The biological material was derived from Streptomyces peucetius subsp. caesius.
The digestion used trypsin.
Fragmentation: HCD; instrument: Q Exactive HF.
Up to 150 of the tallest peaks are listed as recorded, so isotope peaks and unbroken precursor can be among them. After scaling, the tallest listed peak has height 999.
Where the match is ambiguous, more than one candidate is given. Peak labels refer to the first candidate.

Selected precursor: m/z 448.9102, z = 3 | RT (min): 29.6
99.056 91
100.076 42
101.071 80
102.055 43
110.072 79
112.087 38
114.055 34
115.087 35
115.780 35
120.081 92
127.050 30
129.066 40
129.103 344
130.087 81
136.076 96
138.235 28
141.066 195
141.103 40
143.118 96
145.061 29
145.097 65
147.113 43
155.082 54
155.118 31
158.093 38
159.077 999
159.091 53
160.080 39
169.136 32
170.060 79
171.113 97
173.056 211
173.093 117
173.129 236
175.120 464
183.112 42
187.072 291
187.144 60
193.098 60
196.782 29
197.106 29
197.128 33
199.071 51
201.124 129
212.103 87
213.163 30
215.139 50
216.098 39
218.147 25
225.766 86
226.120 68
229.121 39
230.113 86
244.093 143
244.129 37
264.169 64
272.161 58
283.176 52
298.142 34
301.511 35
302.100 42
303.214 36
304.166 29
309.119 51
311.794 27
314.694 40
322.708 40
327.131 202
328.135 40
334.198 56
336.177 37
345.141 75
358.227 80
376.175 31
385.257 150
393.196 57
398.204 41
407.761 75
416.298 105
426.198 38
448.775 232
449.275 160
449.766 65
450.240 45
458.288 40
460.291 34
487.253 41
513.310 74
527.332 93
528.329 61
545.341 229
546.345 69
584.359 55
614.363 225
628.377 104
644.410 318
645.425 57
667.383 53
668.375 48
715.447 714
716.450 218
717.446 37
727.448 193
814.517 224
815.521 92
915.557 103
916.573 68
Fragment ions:
- y_1+, 175.12
- y_2+, 303.21
- y_3+, 416.30
- y_4+, 545.34
- y_5+, 644.41
- y_5++, 322.71
- y_6+, 715.45
- y_6++, 358.23
- y_7+, 814.52
- y_7++, 407.76
- y_8+, 915.56
- y_8++, 458.29
- b_2+, 187.07
- b_3+, 302.10
- y_1-NH3+, 158.09
- y_4-H2O+, 527.33
- y_4-H2O++, 264.17
- y_10-H2O++, 513.31
- a_2+, 159.08
- int. GA-CO, 101.07
- int. GA, 129.07
- int. VA-CO, 143.12
- int. DG-CO, 145.06
- int. AT-CO, 145.10
- int. AT-H2O, 155.08
- int. VA, 171.11
- int. DG, 173.06
- int. AT, 173.09
- int. TV-CO, 173.13
- int. TV-H2O, 183.11
- int. TV, 201.12
- int. GAT-H2O, 212.10
- int. GAT, 230.11
- int. ADG, 244.09
- int. ATV, 272.16
- int. DGAT, 345.14
- imm(E), 102.06
- imm(R-NH3), 112.09
- a_2+ M+1, 160.08
- y_4+ M+1, 546.35
- y_6+ M+1, 716.45
- y_7+ M+1, 815.52
Proposed sequence: DADGATVAVEIKR - 99%
Mods: none; Molecular formula: C56H97N17O21; Precursor mass error: +3.2 ppm; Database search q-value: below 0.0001; Measured neutral mass: 1343.709 Da; Order not shown by the fragments: D1-A2, G4-A5